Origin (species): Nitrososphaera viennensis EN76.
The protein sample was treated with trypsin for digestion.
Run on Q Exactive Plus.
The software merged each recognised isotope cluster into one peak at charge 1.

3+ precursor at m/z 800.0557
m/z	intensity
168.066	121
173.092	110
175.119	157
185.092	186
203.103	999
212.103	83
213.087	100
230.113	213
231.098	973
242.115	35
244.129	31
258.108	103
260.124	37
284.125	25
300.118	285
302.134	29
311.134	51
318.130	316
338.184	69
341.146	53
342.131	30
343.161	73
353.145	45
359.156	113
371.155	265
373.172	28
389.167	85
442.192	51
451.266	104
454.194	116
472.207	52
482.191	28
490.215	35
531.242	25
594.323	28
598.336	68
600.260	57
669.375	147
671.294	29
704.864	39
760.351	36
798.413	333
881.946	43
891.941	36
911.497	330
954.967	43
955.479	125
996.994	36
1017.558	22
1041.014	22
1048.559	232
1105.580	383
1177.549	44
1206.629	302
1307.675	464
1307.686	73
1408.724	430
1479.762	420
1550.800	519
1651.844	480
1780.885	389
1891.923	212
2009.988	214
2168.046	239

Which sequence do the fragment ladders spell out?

The precursor ion (m/z 800.0557, charge 3+) has a neutral mass of 2397.145 Da.

y series, reading in from the C-terminus, initial value water plus a proton (19.018):
y1 175.119: +156.101 = R
y2 338.184: +163.065 = Y
y3 451.266: +113.082 = L/I
y4 598.336: +147.070 = F
y5 669.375: +71.039 = A
y6 798.413: +129.038 = E
y7 911.497: +113.084 = L/I
y8 1048.559: +137.062 = H
y9 1105.580: +57.021 = G
y10 1206.629: +101.049 = T
y11 1307.675: +101.046 = T
y12 1408.724: +101.049 = T
y13 1479.762: +71.038 = A
y14 1550.800: +71.038 = A
y15 1651.844: +101.044 = T
y16 1780.885: +129.041 = E
y18 2009.988: +229.103 = a gap that fits Q + T (order open)
y20 2168.046: +158.058 = a gap that fits A + S, or G + T (order open)
The gap from the last y ion to the whole peptide (MH+) is 230.11, which corresponds to a gap that fits E + T, or M + V (order open)

Reading the b ions from the N-terminus, with a proton (1.007) as the start:
b2 231.098: +230.091 = a gap that fits E + T, or M + V (order open)
b3 318.130: +87.032 = S
b4 389.167: +71.037 = A
b5 490.215: +101.048 = T

Joining the ladders at b 490.215 and y 1780.885: 128.06 = Q

Result: [230.091]SATQETAATTTGHLEAFLYR, incomplete where a mass is shown. Any L could be I.

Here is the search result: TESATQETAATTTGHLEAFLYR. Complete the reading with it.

The gap of 230.091 is TE, calculated 230.090.
The peptide's calculated mass is 2397.145 Da.

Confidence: firm
Identified fragments:
175.12 → y1
338.18 → y2
451.27 → y3
598.34 → y4
669.38 → y5
798.41 → y6
911.50 → y7
1048.56 → y8
1105.58 → y9
1206.63 → y10
1307.68 → y11
1408.72 → y12
704.86 → y12 2+
1479.76 → y13
1550.80 → y14
1651.84 → y15
1780.89 → y16
2009.99 → y18
1041.01 → y19 2+
2168.05 → y20
231.10 → b2
318.13 → b3
389.17 → b4
490.22 → b5
881.95 → y16-H2O 2+
1891.92 → y17-NH3
996.99 → y18-NH3 2+
213.09 → b2-H2O
300.12 → b3-H2O
371.16 → b4-H2O
472.21 → b5-H2O
600.26 → b6-H2O
203.10 → a2
173.09 → internal AT
212.10 → internal TQ-H2O
230.11 → internal TQ
242.12 → internal SAT-H2O
244.13 → internal TAA
258.11 → internal QE
260.12 → internal SAT
284.13 → internal ETA-H2O
302.13 → internal ETA
341.15 → internal TQE-H2O
359.16 → internal TQE
373.17 → internal ETAA